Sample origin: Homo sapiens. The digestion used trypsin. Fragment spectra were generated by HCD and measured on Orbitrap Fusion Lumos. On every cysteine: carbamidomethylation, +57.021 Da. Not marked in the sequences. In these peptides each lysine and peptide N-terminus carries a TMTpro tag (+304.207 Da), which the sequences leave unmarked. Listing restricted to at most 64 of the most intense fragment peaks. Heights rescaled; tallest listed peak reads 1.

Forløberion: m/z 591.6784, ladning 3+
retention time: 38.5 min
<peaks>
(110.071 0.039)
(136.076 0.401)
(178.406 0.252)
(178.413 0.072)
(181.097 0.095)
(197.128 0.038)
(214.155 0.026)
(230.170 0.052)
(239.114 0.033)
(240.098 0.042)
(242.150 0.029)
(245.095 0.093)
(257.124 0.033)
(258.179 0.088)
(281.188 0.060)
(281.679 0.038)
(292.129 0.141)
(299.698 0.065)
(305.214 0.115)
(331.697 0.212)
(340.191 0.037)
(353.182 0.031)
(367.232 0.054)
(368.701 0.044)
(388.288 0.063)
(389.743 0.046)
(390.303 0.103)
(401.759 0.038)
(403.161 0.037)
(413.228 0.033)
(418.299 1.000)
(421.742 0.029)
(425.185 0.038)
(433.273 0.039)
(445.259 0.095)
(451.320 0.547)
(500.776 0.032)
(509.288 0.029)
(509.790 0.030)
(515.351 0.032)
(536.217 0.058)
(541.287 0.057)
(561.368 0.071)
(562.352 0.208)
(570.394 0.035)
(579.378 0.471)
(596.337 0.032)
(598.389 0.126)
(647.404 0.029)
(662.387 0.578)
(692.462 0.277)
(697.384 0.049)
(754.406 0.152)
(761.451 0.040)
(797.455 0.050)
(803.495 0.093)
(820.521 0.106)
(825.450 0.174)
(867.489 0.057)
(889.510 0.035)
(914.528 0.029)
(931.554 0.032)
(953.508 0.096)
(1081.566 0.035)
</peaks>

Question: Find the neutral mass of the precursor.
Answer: Taking the proton mass 1.00728 off the m/z and then multiplying by 3 gives 1772.013 Da.

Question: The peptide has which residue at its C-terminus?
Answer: K, lysine.

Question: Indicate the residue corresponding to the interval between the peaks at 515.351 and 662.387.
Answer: It works out to 147.036, which fits methionine (M) with oxidation (residue mass 147.035).

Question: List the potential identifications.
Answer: LPM[Oxidation]YQQLQK
Probability correct: 99%

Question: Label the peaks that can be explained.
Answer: 451.32 -> y1, 579.38 -> y2, 692.46 -> y3, 820.52 -> y4, 418.30 -> b1, 515.35 -> b2, 662.39 -> b3, 825.45 -> b4, 953.51 -> b5, 1081.57 -> b6, 561.37 -> y2-H2O, 562.35 -> y2-NH3, 281.68 -> y2-NH3(2+), 803.50 -> y4-NH3, 931.55 -> y5-NH3, 598.39 -> b3-CH4SO, 761.45 -> b4-CH4SO, 889.51 -> b5-CH4SO, 390.30 -> a1, 797.46 -> a4, 214.16 -> internal QL-CO, 242.15 -> internal QL, 245.10 -> internal PM[Oxidation], 257.12 -> internal QQ, 292.13 -> internal YQ, 536.22 -> internal PM[Oxidation]YQ, 136.08 -> imm(Y), 305.21 -> intact tag